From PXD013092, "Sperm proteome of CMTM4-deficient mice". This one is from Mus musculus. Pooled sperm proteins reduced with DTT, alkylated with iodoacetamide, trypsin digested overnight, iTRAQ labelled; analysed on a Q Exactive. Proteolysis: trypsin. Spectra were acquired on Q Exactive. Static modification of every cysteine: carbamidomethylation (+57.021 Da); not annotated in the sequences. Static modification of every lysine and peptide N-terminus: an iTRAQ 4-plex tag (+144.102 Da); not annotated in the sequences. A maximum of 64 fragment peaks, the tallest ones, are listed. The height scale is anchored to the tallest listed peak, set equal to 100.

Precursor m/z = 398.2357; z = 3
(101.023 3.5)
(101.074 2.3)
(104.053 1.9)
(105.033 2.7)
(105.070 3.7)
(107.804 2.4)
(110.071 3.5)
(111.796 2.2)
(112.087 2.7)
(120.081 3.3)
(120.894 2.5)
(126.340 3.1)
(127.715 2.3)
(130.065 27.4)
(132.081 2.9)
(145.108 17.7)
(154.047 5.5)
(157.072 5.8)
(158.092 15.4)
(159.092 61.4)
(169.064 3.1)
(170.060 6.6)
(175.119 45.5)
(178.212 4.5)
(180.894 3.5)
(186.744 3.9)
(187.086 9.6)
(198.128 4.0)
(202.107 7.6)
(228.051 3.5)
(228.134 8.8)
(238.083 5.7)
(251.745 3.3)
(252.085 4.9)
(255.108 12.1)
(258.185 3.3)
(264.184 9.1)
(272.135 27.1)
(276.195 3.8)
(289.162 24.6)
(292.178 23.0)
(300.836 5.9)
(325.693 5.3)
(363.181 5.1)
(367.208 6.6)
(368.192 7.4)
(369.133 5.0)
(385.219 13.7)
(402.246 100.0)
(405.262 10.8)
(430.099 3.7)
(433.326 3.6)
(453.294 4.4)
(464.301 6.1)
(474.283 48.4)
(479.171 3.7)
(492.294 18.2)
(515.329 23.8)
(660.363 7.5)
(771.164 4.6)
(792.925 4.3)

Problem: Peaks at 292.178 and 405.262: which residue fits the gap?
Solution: The difference is 113.084, which corresponds to leucine or isoleucine (L/I), residue mass 113.084.

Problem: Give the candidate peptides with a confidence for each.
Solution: FLSWILNR
Estimated probability: 99%

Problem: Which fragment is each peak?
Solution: Imm-R-NH3 (112.087) | Imm-F (120.081) | tag ion (145.108) | y1-NH3 (158.092) | Imm-W (159.092) | y1 (175.119) | internal LN (228.134) | a1 (264.184) | y2-NH3 (272.135) | y2 (289.162) | b1 (292.178) | y3-NH3 (385.219) | y3 (402.246) | b2 (405.262) | a3 (464.301) | b3-H2O (474.283) | b3 (492.294) | y4 (515.329) | b4-H2O (660.363)

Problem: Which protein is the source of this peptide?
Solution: Asparagine--tRNA ligase, cytoplasmic (Nars1, Q8BP47), residues 534 to 541.